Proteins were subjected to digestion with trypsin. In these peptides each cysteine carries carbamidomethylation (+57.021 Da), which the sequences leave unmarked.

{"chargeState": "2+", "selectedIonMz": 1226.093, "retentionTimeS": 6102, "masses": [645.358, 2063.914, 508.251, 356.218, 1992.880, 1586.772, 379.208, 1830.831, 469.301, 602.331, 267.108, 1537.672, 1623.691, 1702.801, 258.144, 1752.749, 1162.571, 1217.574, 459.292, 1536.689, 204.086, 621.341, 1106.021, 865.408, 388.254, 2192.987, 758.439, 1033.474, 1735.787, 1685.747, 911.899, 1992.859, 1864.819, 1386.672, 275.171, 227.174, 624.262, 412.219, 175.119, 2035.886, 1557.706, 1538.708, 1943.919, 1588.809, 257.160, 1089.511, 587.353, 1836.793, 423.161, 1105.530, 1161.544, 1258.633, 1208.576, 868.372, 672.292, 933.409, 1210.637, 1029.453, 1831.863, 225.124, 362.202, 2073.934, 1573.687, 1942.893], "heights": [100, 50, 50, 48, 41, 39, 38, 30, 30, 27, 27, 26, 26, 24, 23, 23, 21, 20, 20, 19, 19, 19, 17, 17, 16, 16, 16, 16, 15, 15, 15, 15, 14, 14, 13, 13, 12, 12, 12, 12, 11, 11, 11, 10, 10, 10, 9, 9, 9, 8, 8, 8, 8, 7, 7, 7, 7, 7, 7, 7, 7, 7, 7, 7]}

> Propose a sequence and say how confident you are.
- IQHEIEDAEERADQAEQALQK (confidence 0.99)

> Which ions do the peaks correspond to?
2063.914 = b18 | 508.251 = b4 | 1992.880 = b17 | 1586.772 = y14 | 379.208 = b3 | 1830.831 = y16 | 267.108 = internal-HE | 258.144 = y2-NH3 | 1217.574 = p-NH3^2 | 459.292 = y4 | 1536.689 = b13 | 621.341 = b5 | 865.408 = b7 | 388.254 = y3 | 2192.987 = y19-NH3 | 1735.787 = b15 | 1864.819 = b16 | 1386.672 = y12 | 275.171 = y2 | 1943.919 = y17 | 257.160 = y2-H2O | 587.353 = y5 | 1105.530 = y19^2 | 225.124 = b2-NH3

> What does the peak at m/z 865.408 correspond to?
For m/z 865.408, the assignment is b7: the first 7 residues (IQHEIED), charge 1+.

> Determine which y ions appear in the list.
y2, y3, y4, y5, y12, y14, y16, y17 and y19.

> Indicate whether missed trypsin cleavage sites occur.
After R11; 1 in total.